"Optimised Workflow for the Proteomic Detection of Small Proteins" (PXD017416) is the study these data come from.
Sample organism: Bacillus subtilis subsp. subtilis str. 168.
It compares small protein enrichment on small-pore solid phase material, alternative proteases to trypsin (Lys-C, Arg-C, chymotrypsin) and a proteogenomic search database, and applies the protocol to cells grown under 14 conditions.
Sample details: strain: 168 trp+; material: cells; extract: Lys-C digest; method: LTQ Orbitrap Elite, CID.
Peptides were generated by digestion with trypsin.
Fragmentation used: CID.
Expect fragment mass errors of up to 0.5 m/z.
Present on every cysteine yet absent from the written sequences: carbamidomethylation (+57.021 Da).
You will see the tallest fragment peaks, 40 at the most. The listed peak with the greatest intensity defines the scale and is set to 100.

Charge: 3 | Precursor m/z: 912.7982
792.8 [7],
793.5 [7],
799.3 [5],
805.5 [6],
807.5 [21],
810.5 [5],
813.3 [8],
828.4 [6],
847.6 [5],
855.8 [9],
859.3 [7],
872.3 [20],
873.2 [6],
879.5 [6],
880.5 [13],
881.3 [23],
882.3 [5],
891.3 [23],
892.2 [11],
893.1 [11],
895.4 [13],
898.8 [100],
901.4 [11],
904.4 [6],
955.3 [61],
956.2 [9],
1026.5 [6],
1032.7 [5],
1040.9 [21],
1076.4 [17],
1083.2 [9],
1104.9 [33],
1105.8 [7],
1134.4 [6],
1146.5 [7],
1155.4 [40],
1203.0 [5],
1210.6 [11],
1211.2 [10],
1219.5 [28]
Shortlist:
1. WLQTGAK(+43.01)PSDTVRNLFSSQGIMEK, very weak, 35%
2. (+43.01)-WLQTGAKPSDTVRNLFSSQGIMEK, very weak, 5%
Measured neutral mass: 2735.373 Da
Annotation under the best match: 805.5 is y14(2+) | 810.5 is b7-H2O | 828.4 is b7 | 855.8 is b15(2+) | 879.5 is y8 | 955.3 is y17(2+) | 1026.5 is y9 | 1040.9 is y18(2+) | 1076.4 is y19(2+) | 1104.9 is y20(2+) | 1155.4 is y21(2+) | 1219.5 is y22(2+)